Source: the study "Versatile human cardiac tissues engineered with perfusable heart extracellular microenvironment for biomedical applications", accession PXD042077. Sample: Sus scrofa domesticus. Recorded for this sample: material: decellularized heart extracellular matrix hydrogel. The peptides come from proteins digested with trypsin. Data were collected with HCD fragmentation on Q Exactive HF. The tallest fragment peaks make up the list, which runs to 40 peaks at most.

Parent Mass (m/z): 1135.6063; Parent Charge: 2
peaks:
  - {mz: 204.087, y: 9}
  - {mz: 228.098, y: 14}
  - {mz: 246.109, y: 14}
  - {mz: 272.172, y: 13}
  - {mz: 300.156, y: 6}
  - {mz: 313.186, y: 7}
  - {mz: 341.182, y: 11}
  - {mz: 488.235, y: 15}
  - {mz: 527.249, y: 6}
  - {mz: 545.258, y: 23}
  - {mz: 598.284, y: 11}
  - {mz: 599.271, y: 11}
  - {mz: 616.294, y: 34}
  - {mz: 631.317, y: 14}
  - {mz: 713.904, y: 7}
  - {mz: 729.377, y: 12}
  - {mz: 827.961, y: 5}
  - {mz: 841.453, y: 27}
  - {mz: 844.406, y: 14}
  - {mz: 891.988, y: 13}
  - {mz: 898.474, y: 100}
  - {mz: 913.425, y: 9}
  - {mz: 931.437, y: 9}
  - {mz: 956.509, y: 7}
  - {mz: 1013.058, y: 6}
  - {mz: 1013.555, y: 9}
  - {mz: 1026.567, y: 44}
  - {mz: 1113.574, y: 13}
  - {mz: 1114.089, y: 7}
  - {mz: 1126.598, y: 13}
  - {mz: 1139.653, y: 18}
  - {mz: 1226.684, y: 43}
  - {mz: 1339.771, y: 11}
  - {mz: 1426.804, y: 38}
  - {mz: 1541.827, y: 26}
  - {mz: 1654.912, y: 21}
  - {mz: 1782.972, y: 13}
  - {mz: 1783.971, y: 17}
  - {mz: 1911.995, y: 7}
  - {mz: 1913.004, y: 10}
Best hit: [+57.0215]-TSLEGALDSLSLKGPLGSSQPR (moderate, 70%) / something unlisted (very low, 30%)
Measured neutral mass: 2269.198 Da
Assigned peaks:
272.17 y2
631.32 y6
841.45 y8
898.47 y9
1026.57 y10
1139.65 y11
1226.68 y12
1339.77 y13
1426.80 y14
713.90 y14(2+)
1541.83 y15
1654.91 y16
827.96 y16(2+)
1782.97 y18
891.99 y18(2+)
956.51 y19(2+)
1013.06 y20(2+)
246.11 b2
488.24 b4
545.26 b5
616.29 b6
729.38 b7
844.41 b8
931.44 b9
228.10 b2-18
341.18 b3-18
527.25 b5-18
598.28 b6-18
913.43 b9-18
1126.60 precursor-18(2+)
300.16 int LEG
1013.56 y20(2+)+i
1783.97 y18+i